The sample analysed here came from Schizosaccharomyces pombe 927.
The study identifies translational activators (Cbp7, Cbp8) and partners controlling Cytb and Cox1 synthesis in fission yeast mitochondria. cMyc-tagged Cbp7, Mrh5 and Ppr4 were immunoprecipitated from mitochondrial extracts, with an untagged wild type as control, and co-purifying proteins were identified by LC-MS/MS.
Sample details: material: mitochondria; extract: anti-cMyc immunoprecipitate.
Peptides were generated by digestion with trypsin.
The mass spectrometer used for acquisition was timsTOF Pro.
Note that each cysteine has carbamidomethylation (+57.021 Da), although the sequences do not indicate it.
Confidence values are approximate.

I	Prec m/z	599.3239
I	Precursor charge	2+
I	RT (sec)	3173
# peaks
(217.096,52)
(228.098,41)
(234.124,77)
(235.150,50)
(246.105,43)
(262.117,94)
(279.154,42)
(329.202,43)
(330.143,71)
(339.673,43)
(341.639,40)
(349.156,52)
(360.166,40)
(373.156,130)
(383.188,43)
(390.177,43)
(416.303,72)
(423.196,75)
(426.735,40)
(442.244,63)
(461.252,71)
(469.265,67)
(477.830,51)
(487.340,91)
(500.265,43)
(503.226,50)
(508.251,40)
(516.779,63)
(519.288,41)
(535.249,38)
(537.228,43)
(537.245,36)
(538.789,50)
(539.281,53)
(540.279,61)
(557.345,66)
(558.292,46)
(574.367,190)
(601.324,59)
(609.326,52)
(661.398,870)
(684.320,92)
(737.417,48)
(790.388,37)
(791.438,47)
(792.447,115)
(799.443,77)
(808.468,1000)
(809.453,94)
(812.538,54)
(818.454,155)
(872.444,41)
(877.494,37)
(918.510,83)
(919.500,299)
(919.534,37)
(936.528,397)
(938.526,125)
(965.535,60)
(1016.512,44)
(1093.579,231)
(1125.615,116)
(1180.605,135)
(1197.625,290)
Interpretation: NFQFSSALKR
Confidence in the match: 0.99
Matched intensity: 49%; Bond coverage: 6 of 9; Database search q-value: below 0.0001; Protein: Endoplasmic reticulum transmembrane helix translocase (cta4, O14072); Organism: Schizosaccharomyces pombe; Stretches of unproven order: N1-F2, L8-R10
Fragment ions: 808.468 -> y7, 661.398 -> y6, 936.528 -> y8, 919.500 -> y8-NH3, 574.367 -> y5, 262.117 -> b2, 487.340 -> y4, 918.510 -> y8-H2O, 234.124 -> a2, 416.303 -> y3, 557.345 -> y5-NH3, 791.438 -> y7-NH3, 390.177 -> b3, 537.245 -> b4